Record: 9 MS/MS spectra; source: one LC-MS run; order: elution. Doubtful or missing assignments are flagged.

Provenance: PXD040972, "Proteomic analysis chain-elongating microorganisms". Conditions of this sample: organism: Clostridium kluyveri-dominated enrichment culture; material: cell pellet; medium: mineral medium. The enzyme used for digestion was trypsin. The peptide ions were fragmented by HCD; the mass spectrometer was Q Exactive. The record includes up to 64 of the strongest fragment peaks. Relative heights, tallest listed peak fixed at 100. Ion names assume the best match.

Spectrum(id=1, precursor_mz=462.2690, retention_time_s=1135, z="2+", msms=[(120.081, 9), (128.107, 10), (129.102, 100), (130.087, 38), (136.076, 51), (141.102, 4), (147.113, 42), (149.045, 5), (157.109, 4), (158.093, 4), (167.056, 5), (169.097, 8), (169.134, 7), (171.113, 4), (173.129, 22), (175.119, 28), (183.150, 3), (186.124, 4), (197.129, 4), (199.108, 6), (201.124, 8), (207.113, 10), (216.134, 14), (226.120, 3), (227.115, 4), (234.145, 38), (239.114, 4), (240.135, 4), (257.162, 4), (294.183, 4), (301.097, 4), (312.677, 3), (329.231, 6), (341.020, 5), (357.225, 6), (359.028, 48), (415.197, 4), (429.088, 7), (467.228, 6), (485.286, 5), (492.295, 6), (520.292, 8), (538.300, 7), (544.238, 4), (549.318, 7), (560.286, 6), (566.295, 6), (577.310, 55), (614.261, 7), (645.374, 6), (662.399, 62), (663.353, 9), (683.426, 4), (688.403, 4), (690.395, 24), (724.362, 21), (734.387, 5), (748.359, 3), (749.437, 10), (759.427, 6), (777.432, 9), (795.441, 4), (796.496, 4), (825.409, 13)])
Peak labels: y_1 +K at 147.113, y_2 +S at 234.145, b_3 +RSI at 357.225, b_4 +Y at 520.292, b_5 +G at 577.310, b_6 +I at 690.395, b_7 +S at 777.432, y_1-H2O at 129.102, y_1-NH3 at 130.087, y_2-H2O at 216.134, b_2-NH3 at 227.115, b_5-NH3 at 560.286, a_3 at 329.231, a_4 at 492.295, a_5 at 549.318, a_6 at 662.399, a_7 at 749.437, GI internal at 171.113, SI-CO internal at 173.129, SI internal at 201.124, Y immonium at 136.076
Best match: RSIYGISK (75%)

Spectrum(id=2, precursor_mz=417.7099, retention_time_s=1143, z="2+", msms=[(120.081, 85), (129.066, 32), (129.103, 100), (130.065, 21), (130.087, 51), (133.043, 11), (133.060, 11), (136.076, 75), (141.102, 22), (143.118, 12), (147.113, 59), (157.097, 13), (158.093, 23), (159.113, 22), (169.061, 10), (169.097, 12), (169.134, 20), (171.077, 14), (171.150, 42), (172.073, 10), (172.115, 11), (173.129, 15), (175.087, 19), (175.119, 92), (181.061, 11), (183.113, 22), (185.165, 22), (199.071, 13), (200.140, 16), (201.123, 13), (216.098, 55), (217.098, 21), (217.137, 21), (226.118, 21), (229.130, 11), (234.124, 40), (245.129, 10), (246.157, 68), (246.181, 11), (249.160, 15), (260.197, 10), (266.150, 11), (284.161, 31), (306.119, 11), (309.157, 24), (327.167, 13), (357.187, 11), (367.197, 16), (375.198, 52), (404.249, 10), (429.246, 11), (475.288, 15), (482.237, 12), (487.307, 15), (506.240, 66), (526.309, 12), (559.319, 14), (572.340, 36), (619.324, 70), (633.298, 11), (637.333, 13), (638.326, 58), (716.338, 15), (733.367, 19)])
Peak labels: y_1 +R at 175.119, y_2 +A at 246.157, y_3 +E at 375.198, y_4 +M at 506.240, y_5 +L at 619.324, y_6 +N at 733.367, b_2 +TN at 216.098, y_1-NH3 at 158.093, y_2-NH3 at 229.130, y_3-H2O at 357.187, y_6-NH3 at 716.338, b_2-NH3 at 199.071
Best match: TNLMEAR (98%)
PTMs: none; Calculated monoisotopic mass: 833.4065 Da; Error: -1.5 ppm; Bond coverage: 6 of 6

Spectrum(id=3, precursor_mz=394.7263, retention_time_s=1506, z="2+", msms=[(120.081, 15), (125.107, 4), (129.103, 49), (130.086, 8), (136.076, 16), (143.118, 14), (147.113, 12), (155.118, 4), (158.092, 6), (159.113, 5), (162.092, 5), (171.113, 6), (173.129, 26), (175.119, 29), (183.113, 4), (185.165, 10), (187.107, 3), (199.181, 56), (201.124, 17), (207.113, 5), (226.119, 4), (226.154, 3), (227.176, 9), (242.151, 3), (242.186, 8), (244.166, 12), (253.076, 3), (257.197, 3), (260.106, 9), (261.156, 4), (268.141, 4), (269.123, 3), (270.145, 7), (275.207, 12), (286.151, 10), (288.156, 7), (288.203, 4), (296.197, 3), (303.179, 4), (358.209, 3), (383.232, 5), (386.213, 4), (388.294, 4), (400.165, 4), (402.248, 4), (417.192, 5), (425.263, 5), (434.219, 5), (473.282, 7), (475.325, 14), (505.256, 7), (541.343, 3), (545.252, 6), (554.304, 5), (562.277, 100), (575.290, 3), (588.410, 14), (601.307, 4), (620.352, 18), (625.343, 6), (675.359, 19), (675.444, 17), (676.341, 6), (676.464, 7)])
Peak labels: y_1 +R at 175.119, y_3 +QM at 434.219, y_4 +A at 505.256, y_5 +G at 562.277, y_6 +I at 675.359, b_2 +LI at 227.176, y_1-NH3 at 158.092, y_3-NH3 at 417.192, y_5-NH3 at 545.252, a_2 at 199.181, precursor-NH3^2 at 386.213, IGA internal at 242.151
Best match: LIGAQMR (85%)
PTMs: none; Calculated monoisotopic mass: 787.4374 Da; Error: +0.8 ppm; Bond coverage: 5 of 6

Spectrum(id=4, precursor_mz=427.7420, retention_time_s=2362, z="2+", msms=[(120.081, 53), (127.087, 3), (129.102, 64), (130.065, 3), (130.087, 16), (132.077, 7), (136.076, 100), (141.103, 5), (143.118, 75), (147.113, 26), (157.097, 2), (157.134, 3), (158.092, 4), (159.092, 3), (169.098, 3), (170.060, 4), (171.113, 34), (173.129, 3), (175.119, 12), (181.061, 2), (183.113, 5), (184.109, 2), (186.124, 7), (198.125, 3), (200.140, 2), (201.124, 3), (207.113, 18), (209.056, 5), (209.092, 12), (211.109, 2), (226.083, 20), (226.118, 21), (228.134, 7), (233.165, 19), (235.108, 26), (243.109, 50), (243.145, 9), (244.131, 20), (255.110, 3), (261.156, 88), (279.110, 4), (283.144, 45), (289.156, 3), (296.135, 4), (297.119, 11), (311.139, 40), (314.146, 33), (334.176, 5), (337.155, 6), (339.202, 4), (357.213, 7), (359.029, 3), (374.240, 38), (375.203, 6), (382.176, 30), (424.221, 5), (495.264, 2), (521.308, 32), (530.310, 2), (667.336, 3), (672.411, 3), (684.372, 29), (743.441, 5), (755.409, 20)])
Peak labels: y_1 +K at 147.113, y_2 +N at 261.156, y_3 +I at 374.240, y_4 +F at 521.308, y_5 +Y at 684.372, y_6 +A at 755.409, b_2 +VA at 171.113, b_3 +Y at 334.176, y_1-H2O at 129.102, y_1-NH3 at 130.087, y_2-H2O at 243.145, y_2-NH3 at 244.131, y_3-NH3 at 357.213, a_2 at 143.118, IN-CO internal at 200.140, AY-CO internal at 207.113, IN internal at 228.134, AY internal at 235.108, YF-CO internal at 283.144, YF internal at 311.139, FIN internal at 375.203, AYF internal at 382.176, YFI internal at 424.221, AYFI internal at 495.264, F immonium at 120.081, Y immonium at 136.076
Best match: VAYFINK (95%)
PTMs: none; Calculated monoisotopic mass: 853.4698 Da; Error: -0.4 ppm; Bond coverage: 6 of 6

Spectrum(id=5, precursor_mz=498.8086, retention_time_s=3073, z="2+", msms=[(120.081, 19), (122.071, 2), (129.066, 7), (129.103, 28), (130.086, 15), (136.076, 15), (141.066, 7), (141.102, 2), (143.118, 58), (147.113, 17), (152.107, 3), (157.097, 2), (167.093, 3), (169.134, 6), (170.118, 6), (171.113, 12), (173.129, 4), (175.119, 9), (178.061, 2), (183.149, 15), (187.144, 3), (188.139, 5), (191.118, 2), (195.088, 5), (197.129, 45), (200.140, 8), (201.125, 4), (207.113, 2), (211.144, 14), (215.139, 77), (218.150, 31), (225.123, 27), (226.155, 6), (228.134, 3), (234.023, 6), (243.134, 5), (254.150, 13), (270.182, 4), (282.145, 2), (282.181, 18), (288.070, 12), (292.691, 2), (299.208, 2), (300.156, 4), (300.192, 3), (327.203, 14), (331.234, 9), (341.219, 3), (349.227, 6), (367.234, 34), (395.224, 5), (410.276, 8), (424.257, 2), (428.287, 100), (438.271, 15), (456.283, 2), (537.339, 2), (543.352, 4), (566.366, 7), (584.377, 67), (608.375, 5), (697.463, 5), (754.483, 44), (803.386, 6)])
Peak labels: y_1 +K at 147.113, y_3 +AL at 331.234, b_2 +KP at 226.155, b_3 +T at 327.203, b_4 +P at 424.257, b_5 +L at 537.339, y_1-H2O at 129.103, y_1-NH3 at 130.086, a_3 at 299.208
Best match: KPTPLEALK (45%); alternatively KPTPLELAK (10%)
The order of two neighbouring residues is in doubt.

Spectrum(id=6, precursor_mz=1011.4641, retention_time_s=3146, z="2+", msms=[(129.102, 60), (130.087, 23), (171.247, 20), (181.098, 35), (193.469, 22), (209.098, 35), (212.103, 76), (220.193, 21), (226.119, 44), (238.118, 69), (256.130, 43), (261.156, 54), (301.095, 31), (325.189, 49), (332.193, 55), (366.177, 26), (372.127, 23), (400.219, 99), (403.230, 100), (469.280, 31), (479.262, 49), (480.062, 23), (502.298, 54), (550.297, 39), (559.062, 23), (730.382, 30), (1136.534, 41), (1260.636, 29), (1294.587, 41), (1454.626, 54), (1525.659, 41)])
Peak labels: y_2 +NK at 261.156, y_3 +A at 332.193, y_4 +A at 403.230, y_5 +V at 502.298, y_13 at 1294.587, y_14 +C(+57.02) at 1454.626, y_15 +A at 1525.659, y_1-H2O at 129.102, y_1-NH3 at 130.087, b_5-H2O at 366.177, b_6-H2O at 479.262, b_7-H2O at 550.297, AGP internal at 226.119, GPT-H2O internal at 238.118, GPT internal at 256.130
Best match: GAGPTLAC(+57.02)GTGSC(+57.02)AC(+57.02)VVAANK (90%)
PTMs: carbamidomethylation on C8, carbamidomethylation on C13 and carbamidomethylation on C15; Calculated monoisotopic mass: 2020.9129 Da; Error: +0.4 ppm; Bond coverage: 7 of 20

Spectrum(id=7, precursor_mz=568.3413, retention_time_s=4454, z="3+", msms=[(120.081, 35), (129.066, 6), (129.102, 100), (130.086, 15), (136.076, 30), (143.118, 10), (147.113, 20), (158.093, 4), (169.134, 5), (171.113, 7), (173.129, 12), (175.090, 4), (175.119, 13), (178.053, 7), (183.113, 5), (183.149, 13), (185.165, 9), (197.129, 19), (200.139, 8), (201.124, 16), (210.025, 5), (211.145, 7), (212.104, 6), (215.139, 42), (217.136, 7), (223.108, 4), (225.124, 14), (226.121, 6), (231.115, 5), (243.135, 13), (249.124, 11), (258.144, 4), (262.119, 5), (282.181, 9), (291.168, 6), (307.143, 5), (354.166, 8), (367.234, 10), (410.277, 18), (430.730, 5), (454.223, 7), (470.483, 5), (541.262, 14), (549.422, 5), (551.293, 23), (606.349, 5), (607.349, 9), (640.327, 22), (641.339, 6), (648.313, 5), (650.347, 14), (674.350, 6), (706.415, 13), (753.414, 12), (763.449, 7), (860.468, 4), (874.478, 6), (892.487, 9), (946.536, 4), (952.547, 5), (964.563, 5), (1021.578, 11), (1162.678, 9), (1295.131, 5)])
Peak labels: y_1 +K at 147.113, y_3 +GS at 291.168, y_4 +Y at 454.223, y_5 +S at 541.262, y_6 +V at 640.327, y_7 +I at 753.414, y_9 +AK at 952.547, y_11 +PL at 1162.678, b_2 +EL at 243.135, y_1-H2O at 129.102, y_1-NH3 at 130.086, b_2-H2O at 225.124, b_7-H2O^2 at 367.234, a_2 at 215.139, PLA internal at 282.181, KPLA internal at 410.277, Y immonium at 136.076
Best match: ELGIKPLAKIVSYGSK (99%)
PTMs: none; Calculated monoisotopic mass: 1702.0029 Da; Error: -0.5 ppm; Bond coverage: 9 of 15

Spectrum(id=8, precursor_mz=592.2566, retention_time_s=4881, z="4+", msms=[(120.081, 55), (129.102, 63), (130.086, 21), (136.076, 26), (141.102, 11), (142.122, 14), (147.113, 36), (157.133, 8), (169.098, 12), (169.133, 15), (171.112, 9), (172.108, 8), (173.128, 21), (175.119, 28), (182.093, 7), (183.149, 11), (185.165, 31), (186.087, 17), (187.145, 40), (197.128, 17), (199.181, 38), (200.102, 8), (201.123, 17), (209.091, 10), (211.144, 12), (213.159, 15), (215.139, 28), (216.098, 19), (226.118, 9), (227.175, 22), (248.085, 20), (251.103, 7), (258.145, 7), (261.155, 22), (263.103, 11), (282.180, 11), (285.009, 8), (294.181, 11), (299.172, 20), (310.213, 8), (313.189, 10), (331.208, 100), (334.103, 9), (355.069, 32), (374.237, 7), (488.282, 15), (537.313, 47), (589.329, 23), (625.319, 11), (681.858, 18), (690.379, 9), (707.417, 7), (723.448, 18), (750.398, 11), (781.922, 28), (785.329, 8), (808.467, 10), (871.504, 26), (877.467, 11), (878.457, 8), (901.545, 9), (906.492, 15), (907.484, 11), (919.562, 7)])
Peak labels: no ion series assigned
Best match: unidentified

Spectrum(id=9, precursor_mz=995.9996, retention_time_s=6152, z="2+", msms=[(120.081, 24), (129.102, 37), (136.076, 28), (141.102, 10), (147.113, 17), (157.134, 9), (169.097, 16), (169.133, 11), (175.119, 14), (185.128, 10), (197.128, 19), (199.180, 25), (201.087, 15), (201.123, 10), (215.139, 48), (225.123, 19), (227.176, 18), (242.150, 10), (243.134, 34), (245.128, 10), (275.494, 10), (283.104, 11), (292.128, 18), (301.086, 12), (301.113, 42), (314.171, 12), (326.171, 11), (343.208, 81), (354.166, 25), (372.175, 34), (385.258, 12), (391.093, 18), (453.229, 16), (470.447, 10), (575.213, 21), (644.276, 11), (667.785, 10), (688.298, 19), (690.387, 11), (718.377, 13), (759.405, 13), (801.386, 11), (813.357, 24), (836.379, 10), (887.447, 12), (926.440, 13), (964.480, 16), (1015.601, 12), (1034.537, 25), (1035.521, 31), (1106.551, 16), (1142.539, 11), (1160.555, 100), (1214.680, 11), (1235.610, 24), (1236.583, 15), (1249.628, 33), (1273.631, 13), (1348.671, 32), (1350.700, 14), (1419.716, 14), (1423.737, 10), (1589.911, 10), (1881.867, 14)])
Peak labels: no ion series assigned
Best match: unknown